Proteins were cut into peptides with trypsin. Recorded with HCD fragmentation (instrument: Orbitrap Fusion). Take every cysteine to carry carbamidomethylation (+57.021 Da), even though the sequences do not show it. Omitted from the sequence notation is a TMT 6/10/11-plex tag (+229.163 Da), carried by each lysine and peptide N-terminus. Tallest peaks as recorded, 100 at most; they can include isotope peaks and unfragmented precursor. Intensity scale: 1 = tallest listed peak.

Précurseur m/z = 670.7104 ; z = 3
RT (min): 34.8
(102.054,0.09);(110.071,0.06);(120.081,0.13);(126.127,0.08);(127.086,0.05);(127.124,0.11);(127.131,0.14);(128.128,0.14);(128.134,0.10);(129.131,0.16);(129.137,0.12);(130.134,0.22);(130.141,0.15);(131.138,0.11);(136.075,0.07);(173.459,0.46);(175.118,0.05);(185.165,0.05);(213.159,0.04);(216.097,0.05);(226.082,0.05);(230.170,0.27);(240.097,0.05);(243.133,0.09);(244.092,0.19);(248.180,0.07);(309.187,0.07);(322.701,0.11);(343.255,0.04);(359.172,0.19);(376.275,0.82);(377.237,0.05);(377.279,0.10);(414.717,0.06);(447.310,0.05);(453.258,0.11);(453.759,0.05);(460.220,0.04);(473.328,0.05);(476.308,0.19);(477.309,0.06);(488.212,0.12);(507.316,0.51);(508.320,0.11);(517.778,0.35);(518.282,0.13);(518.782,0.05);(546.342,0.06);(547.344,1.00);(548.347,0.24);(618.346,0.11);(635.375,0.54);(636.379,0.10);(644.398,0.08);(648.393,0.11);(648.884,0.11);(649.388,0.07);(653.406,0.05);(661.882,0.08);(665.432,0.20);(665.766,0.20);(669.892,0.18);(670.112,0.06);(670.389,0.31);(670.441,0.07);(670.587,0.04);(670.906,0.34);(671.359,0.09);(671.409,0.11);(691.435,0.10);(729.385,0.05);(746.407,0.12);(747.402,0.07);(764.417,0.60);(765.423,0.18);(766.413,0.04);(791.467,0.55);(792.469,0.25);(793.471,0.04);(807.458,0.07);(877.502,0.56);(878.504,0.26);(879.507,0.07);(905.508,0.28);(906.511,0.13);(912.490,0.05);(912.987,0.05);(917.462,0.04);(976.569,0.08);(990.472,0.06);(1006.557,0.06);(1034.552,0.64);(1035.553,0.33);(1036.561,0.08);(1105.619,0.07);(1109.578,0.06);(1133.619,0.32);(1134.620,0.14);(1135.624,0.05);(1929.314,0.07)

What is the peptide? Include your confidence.
FVAPFNEVIEQMK
Match probability: 99%

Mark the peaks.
[(102.05, "immonium E"), (120.08, "immonium F"), (126.13, "reporter ion"), (127.12, "reporter ion"), (127.13, "reporter ion"), (128.13, "reporter ion"), (128.13, "reporter ion"), (129.13, "reporter ion"), (129.14, "reporter ion"), (130.13, "reporter ion"), (130.14, "reporter ion"), (131.14, "reporter ion"), (185.17, "int(VI-CO)"), (213.16, "int(VI)"), (216.10, "int(NE-CO)"), (226.08, "int(NE-H2O)"), (230.17, "tag ion"), (243.13, "int(IE)"), (244.09, "int(NE)"), (359.17, "int(PFN)"), (376.28, "y1"), (377.24, "b1"), (377.28, "y1 isotope"), (476.31, "b2"), (477.31, "b2 isotope"), (488.21, "int(PFNE)"), (507.32, "y2"), (508.32, "y2 isotope"), (547.34, "b3"), (548.35, "b3 isotope"), (618.35, "y3-NH3"), (635.38, "y3"), (636.38, "y3 isotope"), (644.40, "b4"), (746.41, "y4-H2O"), (764.42, "y4"), (765.42, "y4 isotope"), (791.47, "b5"), (792.47, "b5 isotope"), (793.47, "b5 2nd isotope"), (877.50, "y5"), (878.50, "y5 isotope"), (879.51, "y5 2nd isotope"), (905.51, "b6"), (906.51, "b6 isotope"), (976.57, "y6"), (1006.56, "a7"), (1034.55, "b7"), (1035.55, "b7 isotope"), (1036.56, "b7 2nd isotope"), (1105.62, "y7"), (1133.62, "b8"), (1134.62, "b8 isotope"), (1135.62, "b8 2nd isotope")]